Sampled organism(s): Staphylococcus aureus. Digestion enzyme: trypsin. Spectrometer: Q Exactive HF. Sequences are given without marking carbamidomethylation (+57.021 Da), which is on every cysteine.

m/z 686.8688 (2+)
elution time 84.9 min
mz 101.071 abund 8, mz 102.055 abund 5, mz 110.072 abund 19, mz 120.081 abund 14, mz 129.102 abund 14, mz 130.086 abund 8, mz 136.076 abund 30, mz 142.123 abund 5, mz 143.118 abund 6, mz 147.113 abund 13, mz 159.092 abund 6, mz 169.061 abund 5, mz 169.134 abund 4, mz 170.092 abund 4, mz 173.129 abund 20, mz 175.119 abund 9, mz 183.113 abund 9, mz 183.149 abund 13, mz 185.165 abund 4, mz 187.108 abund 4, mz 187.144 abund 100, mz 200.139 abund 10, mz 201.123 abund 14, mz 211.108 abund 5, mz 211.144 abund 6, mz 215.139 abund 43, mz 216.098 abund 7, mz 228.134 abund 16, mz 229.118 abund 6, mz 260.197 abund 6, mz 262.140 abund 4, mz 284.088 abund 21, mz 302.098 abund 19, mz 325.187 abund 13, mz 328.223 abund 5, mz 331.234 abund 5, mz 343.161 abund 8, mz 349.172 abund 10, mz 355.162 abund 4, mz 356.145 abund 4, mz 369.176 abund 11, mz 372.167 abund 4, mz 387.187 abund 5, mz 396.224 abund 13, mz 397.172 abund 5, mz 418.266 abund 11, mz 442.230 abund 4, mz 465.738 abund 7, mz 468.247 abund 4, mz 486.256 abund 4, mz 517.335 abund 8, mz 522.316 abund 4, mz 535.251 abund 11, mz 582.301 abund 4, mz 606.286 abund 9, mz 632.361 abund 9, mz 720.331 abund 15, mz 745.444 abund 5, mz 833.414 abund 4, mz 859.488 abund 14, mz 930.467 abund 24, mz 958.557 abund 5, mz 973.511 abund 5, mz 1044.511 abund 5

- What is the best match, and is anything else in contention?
  EGDLVNIDVSALK (prob. 0.99)

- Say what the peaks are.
  a1 (102.055), y1-H2O (129.102), y1-NH3 (130.086), y1 (147.113), b2-H2O (169.061), y2 (260.197), b3-H2O (284.088), b3 (302.098), y3 (331.234), internal NID (343.161), b4-H2O (397.172), y4 (418.266), internal DLVN (442.230), y5 (517.335), y6 (632.361), y7 (745.444), y8 (859.488), y9 (958.557)

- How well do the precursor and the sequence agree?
  That is an error of -1.1 ppm, since the calculated m/z is 686.8696.

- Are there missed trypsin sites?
  The peptide contains none.

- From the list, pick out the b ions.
  b3.